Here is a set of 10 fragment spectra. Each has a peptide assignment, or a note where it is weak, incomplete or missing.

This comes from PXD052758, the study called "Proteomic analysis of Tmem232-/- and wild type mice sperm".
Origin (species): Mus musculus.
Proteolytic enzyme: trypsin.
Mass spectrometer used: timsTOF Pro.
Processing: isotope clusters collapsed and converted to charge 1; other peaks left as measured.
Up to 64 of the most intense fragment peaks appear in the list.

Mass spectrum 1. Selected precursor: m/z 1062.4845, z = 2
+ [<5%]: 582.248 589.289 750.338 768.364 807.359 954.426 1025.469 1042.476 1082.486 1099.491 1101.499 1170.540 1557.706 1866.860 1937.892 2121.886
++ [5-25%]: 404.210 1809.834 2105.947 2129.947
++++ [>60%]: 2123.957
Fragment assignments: y11 1042.476 | y12 1099.491 | y13 1170.540 | y20 1809.834 | y21 1866.860 | y22 1937.892 | b7 582.248 | b9 750.338 | b10 807.359 | b11 954.426 | b12 1025.469 | b13 1082.486 | prec 2123.957
Peptide: GEAGPP[+15.9949]GPAGFAGP[+15.9949]P[+15.9949]GADGQP[+15.9949]GAK
Probability: 0.35
Also possible: other, probability 0.65

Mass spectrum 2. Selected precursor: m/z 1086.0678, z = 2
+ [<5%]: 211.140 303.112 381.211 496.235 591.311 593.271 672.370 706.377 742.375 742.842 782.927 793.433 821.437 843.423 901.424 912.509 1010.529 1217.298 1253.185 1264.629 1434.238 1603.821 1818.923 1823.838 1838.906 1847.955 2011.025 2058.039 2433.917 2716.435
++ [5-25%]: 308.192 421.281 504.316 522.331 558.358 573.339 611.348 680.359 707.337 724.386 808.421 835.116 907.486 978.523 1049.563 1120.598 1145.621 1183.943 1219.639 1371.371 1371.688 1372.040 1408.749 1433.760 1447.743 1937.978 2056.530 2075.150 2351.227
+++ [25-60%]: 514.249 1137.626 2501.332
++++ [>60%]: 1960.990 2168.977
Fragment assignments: y3 381.211 | y6 680.359 | y8 808.421 | y9 907.486 | y10 978.523 | y11 1049.563 | y12 1120.598 | y15 1447.743 | y20 1960.990 | b2 211.140 | b3 308.192 | b4 421.281 | b5 522.331 | b7 724.386 | b8 821.437 | b13 1264.629 | b5-H2O 504.316 | b7-H2O 706.377 | int(PITSD) 514.249
Peptide: [+26.0157]-LAPITSDPTEAAAVGAVEASFK
Probability: 0.90
Error: +2.4 ppm
Backbone bonds with an ion: 13 of 21
Organism: Mus musculus

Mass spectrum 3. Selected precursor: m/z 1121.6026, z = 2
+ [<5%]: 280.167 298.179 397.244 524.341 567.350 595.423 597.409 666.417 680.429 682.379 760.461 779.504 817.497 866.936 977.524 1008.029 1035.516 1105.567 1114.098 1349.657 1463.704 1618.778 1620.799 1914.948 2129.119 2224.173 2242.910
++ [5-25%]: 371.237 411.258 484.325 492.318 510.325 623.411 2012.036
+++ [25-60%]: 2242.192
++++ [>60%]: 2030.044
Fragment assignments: y3 371.237 | y4 484.325 | y5 597.409 | y6 760.461 | y7 817.497 | y8 977.524 | y11 1349.657 | y12 1463.704 | y15++ 866.936 | y18 2030.044 | y19 2129.119 | b4 397.244 | b5 510.325 | b6 623.411 | b7 680.429 | b8 779.504 | y17-H2O 1914.948 | y18-H2O 2012.036 | b5-H2O 492.318 | prec 2242.192 | int(PSI-H2O) 280.167 | int(PSI) 298.179 | int(PSII) 411.258 | int(PSIIGV) 567.350
Peptide: IVPSIIGVNN[+0.9840]QEC[+57.0215]GYILPVR
Probability: 0.75
Also possible: IVPSIIGVNNQ[+0.9840]EC[+57.0215]GYILPVR, probability 0.20
Localization is not certain.
Organism: Mus musculus

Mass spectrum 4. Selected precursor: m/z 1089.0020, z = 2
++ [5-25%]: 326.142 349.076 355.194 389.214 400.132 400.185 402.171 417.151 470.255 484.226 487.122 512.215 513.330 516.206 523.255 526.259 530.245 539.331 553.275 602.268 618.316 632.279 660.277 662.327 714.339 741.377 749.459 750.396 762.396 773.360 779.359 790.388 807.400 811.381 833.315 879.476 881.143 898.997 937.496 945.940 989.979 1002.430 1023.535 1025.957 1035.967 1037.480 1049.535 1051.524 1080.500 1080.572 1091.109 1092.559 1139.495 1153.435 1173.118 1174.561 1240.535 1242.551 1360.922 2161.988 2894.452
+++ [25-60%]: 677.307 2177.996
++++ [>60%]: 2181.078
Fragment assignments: y4 523.255 | y7 807.400 | b3 417.151 | b4 530.245 | b5 677.307 | b6 790.388 | b3-NH3 400.132 | b5-NH3 660.277 | b6-NH3 773.360 | a6 762.396
Peptide: QC[+57.0215]QIFLFTGC[+57.0215]NGNLN[+0.9840]NFK selected as M+1
Probability: 0.30
Also possible: QC[+57.0215]QIFLFTGC[+57.0215]NGNLNN[+0.9840]FK selected as M+1, probability 0.30; other, probability 0.40

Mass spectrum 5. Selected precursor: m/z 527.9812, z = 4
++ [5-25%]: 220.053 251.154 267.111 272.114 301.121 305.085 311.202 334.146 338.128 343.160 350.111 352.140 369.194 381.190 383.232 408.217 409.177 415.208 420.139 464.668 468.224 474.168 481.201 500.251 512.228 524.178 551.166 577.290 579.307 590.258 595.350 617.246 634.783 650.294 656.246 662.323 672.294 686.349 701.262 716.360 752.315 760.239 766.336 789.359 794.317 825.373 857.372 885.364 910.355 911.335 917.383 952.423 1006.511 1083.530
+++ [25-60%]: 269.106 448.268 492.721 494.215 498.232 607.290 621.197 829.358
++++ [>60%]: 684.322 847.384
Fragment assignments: y3 369.194 | y4 498.232 | y5 684.322 | y6 847.384 | y7++ 492.721 | y8 1083.530 | b2 269.106 | b3 338.128 | b5 494.215 | b6 607.290 | y5-NH3++ 334.146 | y6-H2O 829.358 | y10-NH3++ 634.783 | a6 579.307
Peptide: MHS[-18.0106]VGIC[+57.0215]GSDVHYWEHGR
Probability: 0.55
Also possible: MHSVGIC[+57.0215]GSD[-18.0106]VHYWEHGR, probability 0.15; MHSVGIC[+57.0215]GS[-18.0106]DVHYWEHGR, probability 0.15; other, probability 0.15
Localization is not certain.
Organism: Mus musculus

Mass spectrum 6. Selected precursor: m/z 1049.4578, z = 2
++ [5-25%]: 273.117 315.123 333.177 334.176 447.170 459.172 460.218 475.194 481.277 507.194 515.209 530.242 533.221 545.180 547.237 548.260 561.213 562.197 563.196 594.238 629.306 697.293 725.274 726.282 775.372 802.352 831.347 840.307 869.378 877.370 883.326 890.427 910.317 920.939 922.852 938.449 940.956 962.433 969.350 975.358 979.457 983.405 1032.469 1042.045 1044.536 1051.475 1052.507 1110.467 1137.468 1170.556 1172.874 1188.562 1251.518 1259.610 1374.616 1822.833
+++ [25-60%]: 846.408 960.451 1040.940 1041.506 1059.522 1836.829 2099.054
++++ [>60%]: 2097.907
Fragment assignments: y3 333.177 | y6 775.372 | y7 846.408 | y8 960.451 | y9 1059.522 | y10 1188.562 | y11 1259.610 | y12 1374.616 | b3 447.170 | b4 561.213 | y5-H2O 629.306 | y9-H2O 1041.506 | y10-H2O 1170.556 | a4 533.221 | prec-NH3++ 1040.940 | prec 2097.907
Peptide: MEWNYDAQ[+0.9840]VNAQQWADK
Probability: 0.70
Also possible: MEWNYDAQVNAQQWADK selected as M+1, probability 0.30
Deamidation and a 13C precursor both add about 1 Da.
Organism: Mus musculus

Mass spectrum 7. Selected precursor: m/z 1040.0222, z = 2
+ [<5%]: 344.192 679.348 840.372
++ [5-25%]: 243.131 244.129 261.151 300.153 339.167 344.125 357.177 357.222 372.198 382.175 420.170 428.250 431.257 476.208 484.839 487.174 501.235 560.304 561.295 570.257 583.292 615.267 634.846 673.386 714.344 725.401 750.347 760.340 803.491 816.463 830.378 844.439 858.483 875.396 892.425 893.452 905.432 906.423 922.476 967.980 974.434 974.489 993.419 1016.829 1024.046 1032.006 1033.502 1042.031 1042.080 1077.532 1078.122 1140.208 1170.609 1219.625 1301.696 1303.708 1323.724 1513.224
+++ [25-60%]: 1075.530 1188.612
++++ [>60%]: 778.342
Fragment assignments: y2 261.151 | y4 431.257 | y5 560.304 | y6 673.386 | y9 974.489 | y10 1075.530 | y11 1188.612 | y12 1301.696 | b3 372.198 | b4 501.235 | b5 615.267 | b6 778.342 | y2-NH3 244.129 | y11-H2O 1170.609 | b6-H2O 760.340 | a3 344.192 | a6 750.347 | int(EGL) 300.153 | int(LEN-H2O) 339.167 | int(LEN) 357.177
Peptide: E[-18.0106]FLENYLLTDEGLEAVNK
Probability: 0.55
Also possible: EFLE[-18.0106]NYLLTDEGLEAVNK, probability 0.30; other, probability 0.15
Localization is not certain.
Organism: Escherichia coli

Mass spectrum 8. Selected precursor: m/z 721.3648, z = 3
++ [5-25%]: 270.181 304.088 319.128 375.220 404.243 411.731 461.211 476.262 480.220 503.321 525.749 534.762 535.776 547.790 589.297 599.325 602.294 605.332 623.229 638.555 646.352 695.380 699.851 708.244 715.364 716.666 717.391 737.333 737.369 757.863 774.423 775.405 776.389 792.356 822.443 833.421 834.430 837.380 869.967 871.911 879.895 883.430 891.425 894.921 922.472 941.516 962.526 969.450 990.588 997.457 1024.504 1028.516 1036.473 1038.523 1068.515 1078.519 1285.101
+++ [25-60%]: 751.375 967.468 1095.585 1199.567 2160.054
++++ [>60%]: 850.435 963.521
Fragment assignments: y4 404.243 | y5 503.321 | y9 967.468 | y10 1068.515 | y10++ 534.762 | y11 1199.567 | y19++ 1024.504 | b4 480.220 | b7 751.375 | b8 850.435 | b9 963.521 | b10++ 547.790 | y8-H2O 834.430 | y10-H2O++ 525.749 | y15-H2O++ 776.389 | b8-NH3 833.421 | b11-H2O++ 589.297 | a8 822.443 | prec-H2O+++ 715.364 | int(GVL) 270.181
Peptide: NLHN[+0.9840]ITGVLMTDSDFVSAVK
Probability: 0.65
Also possible: N[+0.9840]LHNITGVLMTDSDFVSAVK, probability 0.25
Localization is not certain.

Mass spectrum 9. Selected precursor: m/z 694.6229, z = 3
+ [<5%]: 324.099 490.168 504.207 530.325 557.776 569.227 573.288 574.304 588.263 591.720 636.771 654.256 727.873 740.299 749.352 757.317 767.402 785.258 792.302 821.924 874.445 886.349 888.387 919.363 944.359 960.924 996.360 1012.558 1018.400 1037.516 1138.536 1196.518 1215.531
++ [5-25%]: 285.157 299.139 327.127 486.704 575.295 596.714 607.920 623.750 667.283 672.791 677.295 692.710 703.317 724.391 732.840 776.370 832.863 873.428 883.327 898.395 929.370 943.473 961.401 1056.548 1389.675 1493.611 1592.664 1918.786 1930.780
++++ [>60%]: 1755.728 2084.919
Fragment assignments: y6 677.295 | y7 776.370 | y8 873.428 | y10 1196.518 | y11++ 667.283 | y12 1493.611 | y13 1592.664 | y14 1755.728 | y15 1918.786 | b2 327.127 | b6 886.349 | a2 299.139
Peptide: YYYVC[+57.0215]HYC[+57.0215]PVGN[-17.0265]YQGR
Probability: 0.50
Also possible: YYYVC[+57.0215]HYC[+57.0215]PVGNYQ[-17.0265]GR, probability 0.20; other, probability 0.30
Localization is not certain.

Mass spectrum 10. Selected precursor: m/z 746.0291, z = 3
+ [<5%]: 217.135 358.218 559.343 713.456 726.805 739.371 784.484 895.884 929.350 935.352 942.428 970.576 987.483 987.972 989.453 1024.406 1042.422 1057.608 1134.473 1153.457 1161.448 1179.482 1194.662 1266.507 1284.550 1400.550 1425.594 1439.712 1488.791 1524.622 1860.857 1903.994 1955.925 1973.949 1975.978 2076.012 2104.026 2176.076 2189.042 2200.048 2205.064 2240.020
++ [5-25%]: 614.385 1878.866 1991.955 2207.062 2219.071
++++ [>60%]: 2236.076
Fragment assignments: y6 614.385 | y7 713.456 | y8 784.484 | y9 970.576 | y10 1057.608 | y11 1194.662 | y18 1975.978 | b8 929.350 | b10 1179.482 | b12++ 726.805
Peptide: M[+15.9949]LISSEDVLHSWAVPSLGLK + a calcium ion in place of two protons (+37.947 Da) (site open)
Probability: 0.40
Also possible: other, probability 0.60